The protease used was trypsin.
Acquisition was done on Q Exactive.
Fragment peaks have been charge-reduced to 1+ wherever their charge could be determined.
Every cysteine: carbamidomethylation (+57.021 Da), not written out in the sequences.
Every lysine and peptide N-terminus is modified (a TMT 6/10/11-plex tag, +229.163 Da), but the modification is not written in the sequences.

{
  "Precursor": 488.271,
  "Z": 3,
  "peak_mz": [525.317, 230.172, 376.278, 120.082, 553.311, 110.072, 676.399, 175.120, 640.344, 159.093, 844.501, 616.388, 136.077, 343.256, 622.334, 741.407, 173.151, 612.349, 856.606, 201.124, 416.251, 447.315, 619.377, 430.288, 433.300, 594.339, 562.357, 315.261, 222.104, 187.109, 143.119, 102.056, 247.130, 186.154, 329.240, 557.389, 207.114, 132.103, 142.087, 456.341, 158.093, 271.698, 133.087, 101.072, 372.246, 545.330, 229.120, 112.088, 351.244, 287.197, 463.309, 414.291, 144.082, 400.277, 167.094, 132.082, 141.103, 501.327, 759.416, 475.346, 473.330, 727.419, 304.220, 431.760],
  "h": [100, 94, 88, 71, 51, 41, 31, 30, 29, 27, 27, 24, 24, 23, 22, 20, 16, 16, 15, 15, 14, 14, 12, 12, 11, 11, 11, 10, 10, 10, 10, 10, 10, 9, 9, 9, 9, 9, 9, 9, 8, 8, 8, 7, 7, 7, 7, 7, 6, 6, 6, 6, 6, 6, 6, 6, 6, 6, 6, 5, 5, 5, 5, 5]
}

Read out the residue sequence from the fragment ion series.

The precursor has m/z 488.271 and charge 3+, which gives a neutral mass of 1461.791 Da.

y ladder (C-terminus first), start = water + proton (19.018):
y1 376.278: +357.260 = K(+229.16)
y2 562.357: +186.079 = W
y3 619.377: +57.020 = G
y4 676.399: +57.022 = G
From the end of the y ladder to the whole peptide (MH+): 786.40 = a gap of unknown composition

b series | from N-terminus | start H+ (1.007):
b1 416.251: +415.244 = W with the terminal +229.16
b2 553.311: +137.060 = H
b3 640.344: +87.033 = S

From b 640.344, y 676.399 and the neutral mass: 147.06 = F

Assigned peptide WHSFGGWK, theoretical mass 1461.792 Da.

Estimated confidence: 0.99
Peak labels: immonium H = 110.072, immonium F = 120.082, immonium W = 159.093, tag ion = 230.172, y1 = 376.278, b1 = 416.251, a2 = 525.317, y2-NH3 = 545.330, b2 = 553.311, y2 = 562.357, a3 = 612.349, y3 = 619.377, b3-H2O = 622.334, b3 = 640.344, y4 = 676.399